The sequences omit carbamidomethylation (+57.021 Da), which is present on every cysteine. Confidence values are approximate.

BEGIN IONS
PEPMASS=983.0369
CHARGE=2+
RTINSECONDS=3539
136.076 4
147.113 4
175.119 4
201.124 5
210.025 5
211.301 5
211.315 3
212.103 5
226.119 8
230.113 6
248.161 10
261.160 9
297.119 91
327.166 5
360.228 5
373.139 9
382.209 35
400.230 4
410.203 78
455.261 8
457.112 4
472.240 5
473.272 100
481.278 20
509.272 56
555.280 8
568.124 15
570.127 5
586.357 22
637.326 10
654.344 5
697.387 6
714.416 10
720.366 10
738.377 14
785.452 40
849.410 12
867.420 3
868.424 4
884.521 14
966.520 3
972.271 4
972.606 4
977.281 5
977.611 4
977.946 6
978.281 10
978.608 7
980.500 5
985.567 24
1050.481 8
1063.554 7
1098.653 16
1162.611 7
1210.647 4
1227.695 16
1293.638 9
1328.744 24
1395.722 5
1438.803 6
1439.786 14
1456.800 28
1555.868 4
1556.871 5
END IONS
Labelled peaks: 147.113 [y1+], 201.124 [int. TV], 212.103 [int. QT-H2O], 226.119 [int. PQ], 230.113 [int. QT], 248.161 [y2+], 297.119 [b3+], 327.166 [int. PQT], 382.209 [a4+], 410.203 [b4+], 455.261 [y4-H2O+], 472.240 [int. QTEL], 473.272 [y4+], 481.278 [a5+], 509.272 [b5+], 586.357 [y5+], 637.326 [b6+], 697.387 [y6-NH3+], 714.416 [y6+], 720.366 [b7-H2O+], 738.377 [b7+], 785.452 [y7+], 849.410 [b8-H2O+], 867.420 [b8+], 884.521 [y8+], 980.500 [b9+], 985.567 [y9+], 1098.653 [y10+], 1162.611 [b11-H2O+], 1227.695 [y11+], 1328.744 [y12+], 1438.803 [y13-H2O+], 1439.786 [y13-NH3+], 1456.800 [y13+], 1555.868 [y14+], 1556.871 [y14+ 13C]
Potential peptides:
- [Gln->pyro-Glu]-QGQLVQTELTVAQLPQTK | 99%
Mods: cyclisation to pyroglutamate on the N-terminus; Theoretical neutral mass: 1964.0579 Da; Backbone bonds with an ion: 14 of 17; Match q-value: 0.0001; Neutral mass: 1964.059 Da; Order taken from the database: Q1-Q3, P15-Q16

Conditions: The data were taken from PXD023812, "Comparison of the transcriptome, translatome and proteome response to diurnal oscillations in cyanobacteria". Sample organism: Synechocystis sp. PCC 6803 substr. GT-I. The proteins underwent trypsin digestion. Mass spectrometer Q Exactive HF, fragmentation HCD.